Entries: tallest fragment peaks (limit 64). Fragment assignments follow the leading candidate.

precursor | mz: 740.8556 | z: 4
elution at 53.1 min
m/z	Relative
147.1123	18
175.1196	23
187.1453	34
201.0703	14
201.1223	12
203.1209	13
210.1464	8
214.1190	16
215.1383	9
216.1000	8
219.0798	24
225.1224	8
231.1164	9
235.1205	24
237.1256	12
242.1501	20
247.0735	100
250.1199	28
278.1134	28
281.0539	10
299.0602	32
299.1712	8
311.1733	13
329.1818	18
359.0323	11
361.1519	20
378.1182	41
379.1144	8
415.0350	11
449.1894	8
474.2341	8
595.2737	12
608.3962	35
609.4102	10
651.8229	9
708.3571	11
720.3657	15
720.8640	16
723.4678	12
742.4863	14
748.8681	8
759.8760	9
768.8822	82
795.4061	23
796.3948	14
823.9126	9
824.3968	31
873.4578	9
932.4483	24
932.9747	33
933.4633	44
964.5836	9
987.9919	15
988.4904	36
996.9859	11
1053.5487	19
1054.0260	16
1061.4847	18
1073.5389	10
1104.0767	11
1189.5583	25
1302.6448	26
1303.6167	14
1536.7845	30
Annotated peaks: 247.07 = b2, 768.88 = y12²⁺, 378.12 = b3, 988.49 = y16-NH3²⁺, 187.15 = int. TI-CO, 932.97 = y15²⁺, 824.40 = y13-NH3²⁺, 1536.78 = y12, 250.12 = int. NY-CO, 278.11 = int. NY, 1302.64 = y10, 1189.56 = y9, 932.45 = y7, 235.12 = int. PH, 219.08 = a2, 795.41 = y6, 175.12 = y1, 242.15 = int. IQ, 1053.55 = y17²⁺, 1061.48 = y8, 329.18 = int. IQS, 720.86 = y11²⁺ iso1, 214.12 = int. VN, 720.37 = y11²⁺, 987.99 = y16-H2O²⁺, 203.12 = int. MV-CO, 311.17 = int. IQS-H2O, 201.12 = int. SL, 595.27 = y4, 708.36 = y5, 996.99 = y16²⁺, 1104.08 = y18²⁺, 215.14 = int. TI, 651.82 = y10²⁺, 823.91 = y13-H2O²⁺, 759.88 = y12-H2O²⁺, 231.12 = int. MV, 216.10 = int. QS
Proposed peptide: MDMVNYTIQSLQPHLQEHSIQYER
Match probability: 99%
Mods: none | Calculated monoisotopic mass: 2959.3957 Da | Precursor mass error: -0.8 ppm | Intensity explained: 70% | Bond coverage: 16 of 23 | Species: Homo sapiens | Neutral mass: 2959.393 Da | Order not fixed by the main ion series: M1-D2, V4-Y6, S10-Q12, Q21-E23

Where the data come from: The sample was obtained from Homo sapiens. Sample conditions: material: spermatozoa; clinical group: healthy normozoospermic fertile. The proteins underwent trypsin digestion. The measurements were made on Q Exactive HF.